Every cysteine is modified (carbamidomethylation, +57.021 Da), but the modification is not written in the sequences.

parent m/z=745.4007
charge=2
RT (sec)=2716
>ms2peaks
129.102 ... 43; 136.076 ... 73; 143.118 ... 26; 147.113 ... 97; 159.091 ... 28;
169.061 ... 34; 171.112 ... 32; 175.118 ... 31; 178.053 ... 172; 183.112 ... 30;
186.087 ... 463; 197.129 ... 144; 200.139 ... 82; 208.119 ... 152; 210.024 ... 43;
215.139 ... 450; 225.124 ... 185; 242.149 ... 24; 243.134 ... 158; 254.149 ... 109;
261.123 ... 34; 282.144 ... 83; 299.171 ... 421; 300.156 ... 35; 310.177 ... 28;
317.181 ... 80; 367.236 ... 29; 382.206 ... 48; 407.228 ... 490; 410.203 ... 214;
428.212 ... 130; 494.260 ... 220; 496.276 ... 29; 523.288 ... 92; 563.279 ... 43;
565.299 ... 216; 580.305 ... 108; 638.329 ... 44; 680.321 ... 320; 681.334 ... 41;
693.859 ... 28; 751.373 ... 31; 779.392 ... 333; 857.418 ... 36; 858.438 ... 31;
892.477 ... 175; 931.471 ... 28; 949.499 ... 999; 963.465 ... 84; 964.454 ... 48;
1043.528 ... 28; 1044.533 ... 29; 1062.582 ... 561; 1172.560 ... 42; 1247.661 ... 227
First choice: ELGQLGLVDASPYK (almost certain)
Modifications: none
Monoisotopic mass: 1488.7824 Da
Mass error: +3.0 ppm
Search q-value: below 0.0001
Protein: Threonine synthase (RAM_34305, A0A9R0P324)
Taxon: Amycolatopsis mediterranei
Fragment assignments: {"y1-H2O": 129.102, "imm(Y)": 136.076, "int(LG-CO)": 143.118, "y1": 147.113, "int(LG)": 171.112, "int(GQ)": 186.087, "a2": 215.139, "b2-H2O": 225.124, "int(QL)": 242.149, "b2": 243.134, "int(PY)": 261.123, "b3-H2O": 282.144, "int(LGQ)": 299.171, "b3": 300.156, "y2": 310.177, "y3": 407.228, "b4-H2O": 410.203, "b4": 428.212, "y4": 494.260, "b5-H2O": 523.288, "y5": 565.299, "b6-H2O": 580.305, "y6": 680.321, "y7": 779.392, "y8": 892.477, "y9": 949.499, "y10": 1062.582, "y12": 1247.661}

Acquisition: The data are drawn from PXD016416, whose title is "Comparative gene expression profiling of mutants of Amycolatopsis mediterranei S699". This sample is of Amycolatopsis mediterranei S699 origin. Experimental condition: material: cells. Protease for the digest: trypsin. These spectra were measured on Q Exactive.